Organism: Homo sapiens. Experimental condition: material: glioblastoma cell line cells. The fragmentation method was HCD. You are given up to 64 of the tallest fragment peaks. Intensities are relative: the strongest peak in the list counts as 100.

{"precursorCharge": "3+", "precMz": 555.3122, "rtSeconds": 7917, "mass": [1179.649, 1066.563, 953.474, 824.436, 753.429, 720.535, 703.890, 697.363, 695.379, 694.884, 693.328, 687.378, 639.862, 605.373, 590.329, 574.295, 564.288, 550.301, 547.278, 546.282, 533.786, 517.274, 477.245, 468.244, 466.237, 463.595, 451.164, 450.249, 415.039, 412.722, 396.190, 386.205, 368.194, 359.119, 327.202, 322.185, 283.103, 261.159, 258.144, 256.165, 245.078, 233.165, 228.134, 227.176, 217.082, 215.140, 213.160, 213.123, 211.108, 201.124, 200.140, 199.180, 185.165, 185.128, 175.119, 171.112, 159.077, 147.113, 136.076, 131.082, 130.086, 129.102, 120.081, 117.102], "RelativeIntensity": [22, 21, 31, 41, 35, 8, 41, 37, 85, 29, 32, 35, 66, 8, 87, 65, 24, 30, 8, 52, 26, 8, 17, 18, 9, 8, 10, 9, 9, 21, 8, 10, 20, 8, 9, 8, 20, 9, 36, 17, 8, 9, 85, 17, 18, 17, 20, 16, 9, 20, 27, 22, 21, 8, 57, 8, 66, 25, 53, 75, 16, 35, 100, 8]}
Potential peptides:
#1 SAVQVLIEHIGNLDR - 0.99
Calculated mass: 1662.9053 Da
Precursor mass error: +5.7 ppm
Intensity explained: 63%
Bond coverage: 11 of 14
From protein: Clathrin heavy chain 1 (CLTC, Q00610)
Species: Homo sapiens
Precursor neutral mass: 1662.915 Da
Stretches of unproven order: S1-A2, N12-D14
Interpreted peaks: 131.082 (a2), 159.077 (b2), 171.112 (AV internal), 175.119 (y1), 185.165 (VL-CO internal), 199.180 (LI-CO internal), 200.140 (VQ-CO internal), 213.160 (VL internal), 227.176 (LI internal), 228.134 (VQ internal), 258.144 (b3), 327.202 (VQV internal), 368.194 (b4-H2O), 386.205 (b4), 412.722 (y7^2+), 468.244 (b5-NH3), 477.245 (y8^2+), 517.274 (y4), 533.786 (y9^2+), 574.295 (y5), 590.329 (y10^2+), 639.862 (y11^2+), 687.378 (y6), 694.884 (y12-H2O^2+), 695.379 (y12-NH3^2+), 703.890 (y12^2+), 753.429 (y13^2+), 824.436 (y7), 953.474 (y8), 1066.563 (y9), 1179.649 (y10)